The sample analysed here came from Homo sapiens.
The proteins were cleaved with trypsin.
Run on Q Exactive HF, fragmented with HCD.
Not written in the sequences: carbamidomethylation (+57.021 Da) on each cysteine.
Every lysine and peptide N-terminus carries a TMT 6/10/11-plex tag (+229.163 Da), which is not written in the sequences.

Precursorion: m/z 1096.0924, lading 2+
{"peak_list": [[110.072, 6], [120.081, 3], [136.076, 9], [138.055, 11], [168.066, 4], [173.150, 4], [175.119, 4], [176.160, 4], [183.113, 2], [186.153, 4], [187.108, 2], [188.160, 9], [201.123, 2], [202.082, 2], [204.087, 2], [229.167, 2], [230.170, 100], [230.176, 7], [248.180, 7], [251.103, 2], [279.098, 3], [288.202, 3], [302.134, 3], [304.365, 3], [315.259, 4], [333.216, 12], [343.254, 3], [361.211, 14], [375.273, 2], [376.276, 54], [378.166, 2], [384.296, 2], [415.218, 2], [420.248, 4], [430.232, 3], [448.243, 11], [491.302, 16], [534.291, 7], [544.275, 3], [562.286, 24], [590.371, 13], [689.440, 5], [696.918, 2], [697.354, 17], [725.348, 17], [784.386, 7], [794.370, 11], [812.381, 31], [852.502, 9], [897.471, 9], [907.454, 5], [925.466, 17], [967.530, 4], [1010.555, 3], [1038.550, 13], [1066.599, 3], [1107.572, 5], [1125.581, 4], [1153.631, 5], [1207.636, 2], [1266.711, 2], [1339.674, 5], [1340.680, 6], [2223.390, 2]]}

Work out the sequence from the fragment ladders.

The precursor at m/z 1096.0924, charge 2+, has a neutral mass of 2190.170 Da.

y series, read from the C-terminus, beginning at water plus a proton (19.018):
y1 376.276: +357.258 = K(+229.16)
y2 491.302: +115.026 = D
y3 590.371: +99.069 = V
y4 689.440: +99.069 = V
y5 852.502: +163.062 = Y
y6 967.530: +115.028 = D
y7 1066.599: +99.069 = V
y8 1153.631: +87.032 = S
y9 1266.711: +113.080 = L/I
What is left from the last y ion to MH+: 924.47 = an unresolved gap

For the b series, read from the N-terminus and start from a proton (1.007):
b1 361.211: +360.204 = M with the terminal +229.16
b2 448.243: +87.032 = S
b3 562.286: +114.043 = N
b4 725.348: +163.062 = Y
b5 812.381: +87.033 = S
b6 925.466: +113.085 = L/I
b7 1038.550: +113.084 = L/I
b8 1125.581: +87.031 = S
b10 1339.674: +214.093 = a gap that fits D + V (order open)

The peptide in the match is MSNYSLLSVDYVVDK, at 2190.165 Da by calculation. Note that the steps do not separate L from I.

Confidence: high
Peak identities: 230.170 (whole tag) | 376.276 (y1) | 812.381 (b5) | 562.286 (b3) | 925.466 (b6) | 697.354 (a4) | 725.348 (b4) | 491.302 (y2) | 361.211 (b1) | 590.371 (y3) | 1038.550 (b7) | 333.216 (a1) | 794.370 (b5-H2O) | 448.243 (b2) | 852.502 (y5) | 897.471 (a6) | 136.076 (Y immonium) | 534.291 (a3) | 784.386 (a5) | 1340.680 (b10 13C) | 1339.674 (b10) | 1153.631 (y8) | 689.440 (y4) | 907.454 (b6-H2O) | 1107.572 (b8-H2O) | 1125.581 (b8) | 420.248 (a2) | 967.530 (y6) | 1010.555 (a7) | 544.275 (b3-H2O) | 430.232 (b2-H2O) | 302.134 (int. SVD) | 1066.599 (y7) | 279.098 (int. DY) | 378.166 (int. VDY) | 187.108 (int. SV) | 201.123 (int. SL) | 202.082 (int. SN) | 251.103 (int. YS) | 1266.711 (y9) | 415.218 (int. LSVD) | 183.113 (int. SL-H2O)